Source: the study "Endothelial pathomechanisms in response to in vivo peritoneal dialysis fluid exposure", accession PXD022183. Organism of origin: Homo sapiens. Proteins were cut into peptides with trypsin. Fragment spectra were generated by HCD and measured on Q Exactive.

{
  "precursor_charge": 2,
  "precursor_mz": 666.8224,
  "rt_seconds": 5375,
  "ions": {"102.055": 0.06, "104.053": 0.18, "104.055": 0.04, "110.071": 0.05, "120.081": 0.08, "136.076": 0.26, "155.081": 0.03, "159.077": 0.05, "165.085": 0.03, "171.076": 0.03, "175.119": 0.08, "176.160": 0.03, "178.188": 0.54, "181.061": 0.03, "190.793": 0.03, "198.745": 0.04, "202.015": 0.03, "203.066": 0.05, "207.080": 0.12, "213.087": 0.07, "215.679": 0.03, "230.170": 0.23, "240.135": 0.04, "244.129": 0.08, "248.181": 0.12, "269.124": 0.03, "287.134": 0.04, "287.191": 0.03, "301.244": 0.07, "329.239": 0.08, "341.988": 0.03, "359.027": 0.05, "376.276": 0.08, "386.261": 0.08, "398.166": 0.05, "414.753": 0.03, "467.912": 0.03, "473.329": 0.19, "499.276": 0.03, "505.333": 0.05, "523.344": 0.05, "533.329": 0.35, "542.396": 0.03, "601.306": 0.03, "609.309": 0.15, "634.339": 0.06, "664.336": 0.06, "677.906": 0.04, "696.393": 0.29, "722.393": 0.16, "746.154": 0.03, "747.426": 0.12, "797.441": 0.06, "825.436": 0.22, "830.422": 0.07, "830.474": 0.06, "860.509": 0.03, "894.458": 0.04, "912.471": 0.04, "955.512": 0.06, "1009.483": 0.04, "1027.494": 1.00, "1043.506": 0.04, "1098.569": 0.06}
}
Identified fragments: 102.06 Imm-E; 104.05 Imm-M; 120.08 Imm-F; 136.08 Imm-Y; 203.07 int. SD; 207.08 y2; 230.17 tag ion; 301.24 a1; 329.24 b1; 386.26 b2; 505.33 a3; 533.33 b3; 696.39 b4; 797.44 a5; 825.44 b5; 894.46 b6-H2O; 912.47 b6; 1009.48 b7-H2O; 1027.49 b7
Match: (+229.16)-VGFYESDVMG 0.99
PTMs: a TMT 6/10/11-plex tag on the N-terminus | Elemental formula: C57[13C]4H90N11[15N]O19S | Precursor error: +2.4 ppm | Bonds covered: 8 of 9 | Protein: Alpha-2-macroglobulin (A2M, P01023) | Species: Homo sapiens | Precursor neutral mass: 1331.630 Da | Cleavage: one end was not made by the enzyme | Order taken from the database: M9-G10